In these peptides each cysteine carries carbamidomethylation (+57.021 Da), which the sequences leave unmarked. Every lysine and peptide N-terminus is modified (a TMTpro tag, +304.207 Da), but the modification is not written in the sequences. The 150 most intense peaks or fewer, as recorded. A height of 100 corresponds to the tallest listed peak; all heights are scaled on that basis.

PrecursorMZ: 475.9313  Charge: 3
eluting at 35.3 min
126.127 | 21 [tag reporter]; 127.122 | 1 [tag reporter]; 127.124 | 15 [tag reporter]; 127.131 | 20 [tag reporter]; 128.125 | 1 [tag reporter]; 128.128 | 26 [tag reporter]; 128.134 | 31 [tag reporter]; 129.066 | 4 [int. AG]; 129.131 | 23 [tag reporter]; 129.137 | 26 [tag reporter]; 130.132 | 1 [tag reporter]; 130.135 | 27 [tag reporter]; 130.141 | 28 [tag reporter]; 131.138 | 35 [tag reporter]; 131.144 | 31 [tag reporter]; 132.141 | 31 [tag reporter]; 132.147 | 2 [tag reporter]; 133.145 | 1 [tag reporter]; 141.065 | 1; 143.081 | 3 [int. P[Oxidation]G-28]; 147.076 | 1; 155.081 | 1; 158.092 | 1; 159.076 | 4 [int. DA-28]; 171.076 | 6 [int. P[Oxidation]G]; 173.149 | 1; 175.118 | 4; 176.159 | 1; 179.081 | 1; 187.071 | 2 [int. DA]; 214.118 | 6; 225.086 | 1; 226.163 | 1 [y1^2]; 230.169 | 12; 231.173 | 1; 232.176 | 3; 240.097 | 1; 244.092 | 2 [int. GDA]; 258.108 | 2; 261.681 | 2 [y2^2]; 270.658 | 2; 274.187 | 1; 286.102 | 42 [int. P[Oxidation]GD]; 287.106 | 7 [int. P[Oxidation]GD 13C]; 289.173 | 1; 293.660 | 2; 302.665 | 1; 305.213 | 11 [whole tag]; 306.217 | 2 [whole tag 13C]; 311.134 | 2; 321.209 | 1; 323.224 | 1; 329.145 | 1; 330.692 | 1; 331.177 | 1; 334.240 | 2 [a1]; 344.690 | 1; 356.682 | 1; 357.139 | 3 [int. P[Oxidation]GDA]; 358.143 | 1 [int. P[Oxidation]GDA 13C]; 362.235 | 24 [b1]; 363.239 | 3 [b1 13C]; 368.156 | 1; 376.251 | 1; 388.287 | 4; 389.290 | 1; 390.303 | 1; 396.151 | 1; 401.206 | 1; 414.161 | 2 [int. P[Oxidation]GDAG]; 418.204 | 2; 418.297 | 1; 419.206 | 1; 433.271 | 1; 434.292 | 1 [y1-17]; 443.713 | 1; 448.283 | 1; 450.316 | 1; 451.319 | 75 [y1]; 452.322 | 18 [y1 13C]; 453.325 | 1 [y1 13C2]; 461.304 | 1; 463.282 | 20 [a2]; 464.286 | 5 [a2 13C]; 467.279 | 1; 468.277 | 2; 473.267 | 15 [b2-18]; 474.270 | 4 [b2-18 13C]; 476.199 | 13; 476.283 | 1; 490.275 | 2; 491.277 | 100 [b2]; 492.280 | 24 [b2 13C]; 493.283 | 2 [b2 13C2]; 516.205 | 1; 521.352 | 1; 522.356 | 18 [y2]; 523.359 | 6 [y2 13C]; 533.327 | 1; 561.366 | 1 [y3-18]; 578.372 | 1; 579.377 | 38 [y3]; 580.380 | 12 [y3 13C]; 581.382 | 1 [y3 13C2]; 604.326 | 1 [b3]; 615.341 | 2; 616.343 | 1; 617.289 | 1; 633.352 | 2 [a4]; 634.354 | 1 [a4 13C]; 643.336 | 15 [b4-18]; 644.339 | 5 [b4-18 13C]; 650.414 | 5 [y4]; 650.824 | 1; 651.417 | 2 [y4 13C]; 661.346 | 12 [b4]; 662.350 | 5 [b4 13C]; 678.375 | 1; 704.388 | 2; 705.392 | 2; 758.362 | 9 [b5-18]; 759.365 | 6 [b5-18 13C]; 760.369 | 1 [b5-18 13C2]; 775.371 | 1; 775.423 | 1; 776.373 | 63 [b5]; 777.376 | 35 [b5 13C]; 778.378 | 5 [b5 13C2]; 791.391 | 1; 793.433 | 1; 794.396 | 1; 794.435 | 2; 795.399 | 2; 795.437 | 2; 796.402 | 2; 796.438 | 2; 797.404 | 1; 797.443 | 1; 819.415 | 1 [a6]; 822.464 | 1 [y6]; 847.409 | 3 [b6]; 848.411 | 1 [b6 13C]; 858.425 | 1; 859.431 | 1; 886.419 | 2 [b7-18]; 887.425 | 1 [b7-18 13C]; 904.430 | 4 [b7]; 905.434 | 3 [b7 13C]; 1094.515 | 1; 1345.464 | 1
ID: GEP[Oxidation]GDAGAK (prob. 0.90)
Chemical formula: C48[13C]14H102N12[15N]4O21; Theoretical neutral mass: 1424.7757 Da; Matched intensity: 89%; Backbone bonds with an ion: 8 of 8; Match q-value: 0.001; From protein: Collagen alpha-1(I) chain (COL1A1, P02452); Taxon: Homo sapiens; Measured neutral mass: 1424.772 Da; Order not fixed by the main ion series: none

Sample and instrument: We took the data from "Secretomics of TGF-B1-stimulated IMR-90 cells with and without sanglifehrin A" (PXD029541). The sample is from Homo sapiens. Recorded for this sample: strain: IMR-90; material: lung fibroblast culture supernatant (secretome); method: TMT multiplexed, Orbitrap Fusion Lumos; extract: tryptic peptides. The enzyme used for digestion was trypsin.